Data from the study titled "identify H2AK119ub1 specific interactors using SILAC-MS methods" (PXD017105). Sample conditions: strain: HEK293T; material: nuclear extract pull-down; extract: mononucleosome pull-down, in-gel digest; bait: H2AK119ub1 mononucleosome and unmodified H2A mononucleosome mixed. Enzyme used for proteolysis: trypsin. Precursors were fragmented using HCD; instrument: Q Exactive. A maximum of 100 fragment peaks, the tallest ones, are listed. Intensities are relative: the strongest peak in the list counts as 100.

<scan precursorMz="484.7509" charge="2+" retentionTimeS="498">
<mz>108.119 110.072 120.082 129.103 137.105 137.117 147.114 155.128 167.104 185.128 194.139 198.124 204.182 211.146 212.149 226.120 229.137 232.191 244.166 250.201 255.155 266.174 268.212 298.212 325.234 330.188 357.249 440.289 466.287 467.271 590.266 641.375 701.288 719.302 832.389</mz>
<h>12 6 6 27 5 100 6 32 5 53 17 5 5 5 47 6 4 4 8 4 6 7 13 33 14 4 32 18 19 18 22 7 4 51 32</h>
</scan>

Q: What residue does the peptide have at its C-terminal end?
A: Arginine (R).

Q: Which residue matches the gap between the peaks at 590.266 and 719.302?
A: The residue mass of glutamate (E) is 129.043, which matches the gap of 129.036.

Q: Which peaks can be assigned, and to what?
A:
  185.13 y1 +R[Label:13C(6)15N(4)]
  590.27 y5
  719.30 y6 +E
  832.39 y7 +I
  250.20 b2 +K[Label:13C(6)15N(2)]I
  701.29 y6-H2O
  232.19 b2-H2O

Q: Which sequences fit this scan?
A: K[Label:13C(6)15N(2)]IETC[Carbamidomethyl]GSR[Label:13C(6)15N(4)] - 99%

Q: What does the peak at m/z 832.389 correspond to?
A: m/z 832.389 is due to y7, that is, the last 7 residues (IETCGSR), charge 1+.

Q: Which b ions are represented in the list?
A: b2.

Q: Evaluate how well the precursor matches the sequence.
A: The calculated value is m/z 484.7511, and the resulting error is -0.3 ppm.

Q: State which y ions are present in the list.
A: y1, y5, y6 and y7.